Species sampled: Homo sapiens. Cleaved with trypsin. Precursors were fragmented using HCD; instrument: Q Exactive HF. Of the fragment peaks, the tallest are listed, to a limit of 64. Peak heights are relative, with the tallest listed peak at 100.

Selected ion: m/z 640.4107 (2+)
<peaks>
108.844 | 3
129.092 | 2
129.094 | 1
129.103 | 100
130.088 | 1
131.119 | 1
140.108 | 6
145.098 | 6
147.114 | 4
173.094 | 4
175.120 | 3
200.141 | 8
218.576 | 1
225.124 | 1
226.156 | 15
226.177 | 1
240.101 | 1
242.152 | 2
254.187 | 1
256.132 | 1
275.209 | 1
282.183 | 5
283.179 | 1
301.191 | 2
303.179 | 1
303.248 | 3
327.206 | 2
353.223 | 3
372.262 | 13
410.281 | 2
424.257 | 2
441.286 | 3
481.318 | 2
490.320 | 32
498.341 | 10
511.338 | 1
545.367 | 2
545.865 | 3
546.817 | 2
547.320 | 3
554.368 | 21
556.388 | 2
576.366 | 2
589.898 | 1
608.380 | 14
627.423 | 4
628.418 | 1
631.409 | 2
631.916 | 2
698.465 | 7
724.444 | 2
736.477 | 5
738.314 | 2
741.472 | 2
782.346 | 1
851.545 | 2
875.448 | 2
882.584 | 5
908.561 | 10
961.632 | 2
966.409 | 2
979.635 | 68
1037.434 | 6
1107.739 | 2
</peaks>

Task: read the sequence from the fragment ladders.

The precursor appears at m/z 640.4107 with charge 2+; its neutral mass is 1278.807 Da.

y ladder as read from the C-terminus, with water plus a proton (19.018) as the base:
y1 147.114: +128.096 = K
y2 275.209: +128.095 = K
y3 372.262: +97.053 = P
y? 556.388: +184.126 = perhaps A + L/I (order unknown)
y? 627.423: +71.035 = A
y? 698.465: +71.042 = A
y? 882.584: +184.119 = perhaps A + L/I (order unknown)
y? 979.635: +97.051 = P
y? 1107.739: +128.104 = K
Difference between MH+ and the last y ion: 172.08 = perhaps A + T (order unknown)

The b ladder begins at 1.007 (a proton) and is read from the N-terminus:
b2 173.094: +172.087 = perhaps A + T (order unknown)
b3 301.191: +128.097 = K
b? 724.444: +423.253 = a gap, not read here
b? 908.561: +184.117 = perhaps A + L/I (order unknown)
MH+ less water exceeds the last b ion by 353.24, corresponding to a gap, not read here

These steps get as far as {172.087}KP{184.119}AA{184.117}PKK, leaving the gaps open.

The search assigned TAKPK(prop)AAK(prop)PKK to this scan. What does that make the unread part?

172.087 = TA (calculated 172.085)
184.119 = K(prop) (calculated 184.121)
184.117 = K(prop) (calculated 184.121)
The peptide's calculated mass is 1278.802 Da.

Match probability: 90%
Peak identities: 129.103 (y1-H2O); 130.088 (y1-NH3); 145.098 (a2); 147.114 (y1); 173.094 (b2); 200.141 (internal AK); 226.156 (internal KP); 254.187 (internal PK(prop)-CO); 275.209 (y2); 282.183 (internal PK(prop)); 283.179 (b3-H2O); 301.191 (b3); 327.206 (b6++); 353.223 (internal PK(prop)A); 372.262 (y3); 410.281 (internal KPK(prop)); 424.257 (internal PK(prop)AA); 481.318 (internal AKPK(prop)); 490.320 (y8++); 545.865 (y9-NH3++); 554.368 (y9++); 556.388 (y4); 589.898 (y10++); 608.380 (internal PK(prop)AAK(prop)); 627.423 (y5); 631.409 (precursor-H2O++); 631.916 (precursor-H2O++ 13C); 698.465 (y6); 724.444 (b7); 882.584 (y7); 908.561 (b8); 979.635 (y8); 1107.739 (y9)